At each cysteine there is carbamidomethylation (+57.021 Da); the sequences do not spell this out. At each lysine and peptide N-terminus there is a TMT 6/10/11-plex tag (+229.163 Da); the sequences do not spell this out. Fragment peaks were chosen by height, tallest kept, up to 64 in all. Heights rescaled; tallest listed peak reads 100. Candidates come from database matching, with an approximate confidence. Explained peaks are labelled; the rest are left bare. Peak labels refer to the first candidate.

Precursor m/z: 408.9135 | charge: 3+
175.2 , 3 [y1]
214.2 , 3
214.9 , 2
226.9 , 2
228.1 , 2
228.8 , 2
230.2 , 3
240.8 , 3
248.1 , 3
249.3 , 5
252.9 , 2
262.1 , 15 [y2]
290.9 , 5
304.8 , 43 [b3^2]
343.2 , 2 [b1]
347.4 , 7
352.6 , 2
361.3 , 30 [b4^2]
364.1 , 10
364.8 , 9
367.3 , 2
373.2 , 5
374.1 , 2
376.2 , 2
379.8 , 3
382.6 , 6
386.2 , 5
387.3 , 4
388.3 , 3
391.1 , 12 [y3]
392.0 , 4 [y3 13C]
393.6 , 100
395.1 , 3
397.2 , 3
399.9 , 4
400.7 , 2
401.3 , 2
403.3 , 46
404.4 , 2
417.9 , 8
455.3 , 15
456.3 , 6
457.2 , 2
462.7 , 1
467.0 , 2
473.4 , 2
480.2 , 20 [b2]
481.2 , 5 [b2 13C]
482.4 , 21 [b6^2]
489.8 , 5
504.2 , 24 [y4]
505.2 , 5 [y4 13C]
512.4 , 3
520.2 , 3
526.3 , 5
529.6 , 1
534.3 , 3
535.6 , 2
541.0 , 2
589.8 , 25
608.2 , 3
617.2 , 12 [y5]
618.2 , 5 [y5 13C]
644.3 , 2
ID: LHQLLESR - high, 99%
Explained intensity: 37% | Cleavages seen: 7 of 7 | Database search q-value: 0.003 | Protein match: Translocon-associated protein subunit alpha (Ssr1, Q9CY50) | Protein positions: 225-232 | Protein's organism: Mus musculus | Neutral mass: 1223.719 Da | Specificity: one end was not made by the enzyme

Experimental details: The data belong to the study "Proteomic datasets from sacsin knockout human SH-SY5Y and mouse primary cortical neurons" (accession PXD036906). Species of origin: Mus musculus. Protease for the digest: trypsin. Fragmentation was done with CID. Fragment m/z values are accurate only to about 0.5.